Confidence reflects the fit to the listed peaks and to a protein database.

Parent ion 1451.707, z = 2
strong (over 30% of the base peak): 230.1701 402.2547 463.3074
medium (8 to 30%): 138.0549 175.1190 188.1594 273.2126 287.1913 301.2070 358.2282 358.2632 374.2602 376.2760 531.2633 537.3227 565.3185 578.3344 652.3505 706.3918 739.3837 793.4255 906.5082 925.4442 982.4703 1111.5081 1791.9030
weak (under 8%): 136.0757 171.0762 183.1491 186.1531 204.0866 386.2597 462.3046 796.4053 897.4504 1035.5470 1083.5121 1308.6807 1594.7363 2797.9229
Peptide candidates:
1. [TMT6plex]-ATYSSGEGEPLTGDATTELSQDSK[TMT6plex] 0.99
Molecular formula: C116[13C]8H198N28[15N]2O49 | Calculated monoisotopic mass: 2901.4133 Da | Share of listed intensity explained: 82% | Backbone bonds with an ion: 17 of 23 | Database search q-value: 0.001 | Peptide ends: one end was not made by the enzyme
What each peak is:
376.2760  y1+ +K[TMT6plex]
463.3074  y2+ +S
578.3344  y3+ +D
706.3918  y4+ +Q
793.4255  y5+ +S
906.5082  y6+ +L
1035.5470  y7+ +E
1308.6807  y10+ +ATT
1791.9030  y15+
301.2070  b1+ +[TMT6plex]-A
402.2547  b2+ +T
565.3185  b3+ +Y
652.3505  b4+ +S
739.3837  b5+ +S
796.4053  b6+ +G
925.4442  b7+ +E
982.4703  b8+ +G
1111.5081  b9+ +E
1594.7363  b14+
358.2632  y1-H2O+
273.2126  a1+
374.2602  a2+
537.3227  a3+
897.4504  a7+
1083.5121  a9+
136.0757  immonium Y
230.1701  intact tag

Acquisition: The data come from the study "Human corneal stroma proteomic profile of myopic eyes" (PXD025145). Organism of origin: Homo sapiens. Conditions of this sample: run type: fraction series; material: corneal stroma tissue (surgical lenticule); clinical group: myopia; tmt channels: low myopia (3 pools) and high myopia (3 pools); fraction: fraction 2. Proteins were proteolysed with trypsin. Fragmentation by HCD; spectra measured on Q Exactive.